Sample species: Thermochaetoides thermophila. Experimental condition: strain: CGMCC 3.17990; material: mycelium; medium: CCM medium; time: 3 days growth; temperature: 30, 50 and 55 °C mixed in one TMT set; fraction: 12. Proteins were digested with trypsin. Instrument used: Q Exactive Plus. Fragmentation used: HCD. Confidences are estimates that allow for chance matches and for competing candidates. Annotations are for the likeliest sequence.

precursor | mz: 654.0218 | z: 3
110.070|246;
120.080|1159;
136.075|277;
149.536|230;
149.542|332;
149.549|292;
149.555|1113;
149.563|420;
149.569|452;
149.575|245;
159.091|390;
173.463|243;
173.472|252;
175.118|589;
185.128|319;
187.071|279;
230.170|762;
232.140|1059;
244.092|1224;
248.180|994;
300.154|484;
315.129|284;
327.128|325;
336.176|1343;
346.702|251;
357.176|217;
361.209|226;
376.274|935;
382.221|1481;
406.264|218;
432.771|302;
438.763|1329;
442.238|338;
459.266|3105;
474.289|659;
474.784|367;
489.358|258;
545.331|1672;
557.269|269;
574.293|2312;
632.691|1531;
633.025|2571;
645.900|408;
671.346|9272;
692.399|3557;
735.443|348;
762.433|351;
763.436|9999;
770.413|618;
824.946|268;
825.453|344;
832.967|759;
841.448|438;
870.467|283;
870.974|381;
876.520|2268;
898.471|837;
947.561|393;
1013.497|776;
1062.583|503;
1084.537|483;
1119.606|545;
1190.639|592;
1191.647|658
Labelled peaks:
ion	m/z
y1	175.118
y2	232.140
y4	459.266
y5	574.293
y6	671.346
y6^2+	336.176
y7	770.413
y8	841.448
y9	898.471
y10	1013.497
y11	1084.537
b1	361.209
b2	474.289
b3	545.331
b4	692.399
b5	763.436
b6	876.520
b7	947.561
b8	1062.583
b9	1119.606
b10	1190.639
y4-17	442.238
y5-17	557.269
a5	735.443
int LA	185.128
int AD	187.071
int ADG	244.092
int IAD	300.154
int ADGA	315.129
int PN(deam)N	327.128
int IADG	357.176
imm(F)	120.080
whole tag	230.170
b10 iso1	1191.647
Assignment: (tmt)-MLAFAIADGAVPN(deam)NIGR
Conf.: 99%
Other contenders: none in contention
PTMs: a TMT 6/10/11-plex tag on the N-terminus and deamidation on N13
Molecular formula: C84[13C]4H143N22[15N]O25S
Monoisotopic mass: 1959.0451 Da
Mass error: -0.8 ppm
Intensity explained: 73%
Neutral mass: 1959.044 Da
Residues whose order the peaks leave open: N14-I15